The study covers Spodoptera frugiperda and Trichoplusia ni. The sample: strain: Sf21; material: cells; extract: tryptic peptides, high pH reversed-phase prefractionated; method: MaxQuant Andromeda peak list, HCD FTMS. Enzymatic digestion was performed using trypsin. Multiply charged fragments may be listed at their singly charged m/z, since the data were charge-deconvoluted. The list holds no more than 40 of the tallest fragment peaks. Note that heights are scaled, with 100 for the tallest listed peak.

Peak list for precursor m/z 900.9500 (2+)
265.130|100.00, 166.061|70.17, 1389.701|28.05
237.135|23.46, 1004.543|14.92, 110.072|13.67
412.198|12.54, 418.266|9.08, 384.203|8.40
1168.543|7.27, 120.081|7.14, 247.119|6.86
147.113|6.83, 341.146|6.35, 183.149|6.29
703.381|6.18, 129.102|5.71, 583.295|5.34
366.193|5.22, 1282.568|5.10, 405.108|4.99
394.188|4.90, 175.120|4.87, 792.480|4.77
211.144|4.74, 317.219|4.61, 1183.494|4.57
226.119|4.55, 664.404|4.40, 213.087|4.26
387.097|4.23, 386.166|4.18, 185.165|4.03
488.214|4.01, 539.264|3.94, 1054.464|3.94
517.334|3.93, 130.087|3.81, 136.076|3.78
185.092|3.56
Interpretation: (fo)-HVFPSSNPDQFVTGLK
ID confidence: fairly confident, 90%
Runners-up: -
PTMs: formylation on the N-terminus | Calculated mass: 1799.8842 Da | Precursor mass error: +0.7 ppm | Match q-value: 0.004 | Measured neutral mass: 1799.885 Da | Residues the ladder does not order: P4-N7, P8-Q10, G14-L15
Annotation: 147.113 y1, 317.219 y3, 418.266 y4, 517.334 y5, 664.404 y6, 1004.543 y9, 1389.701 y13, 166.061 b1, 265.130 b2, 412.198 b3, 129.102 y1-H2O, 130.087 y1-NH3, 247.119 b2-H2O, 394.188 b3-H2O, 237.135 a2, 384.203 a3, 185.092 int(PS), 213.087 int(PD), 341.146 int(PDQ), 386.166 int(PSSN), 488.214 int(PDQF), 110.072 imm H, 120.081 imm F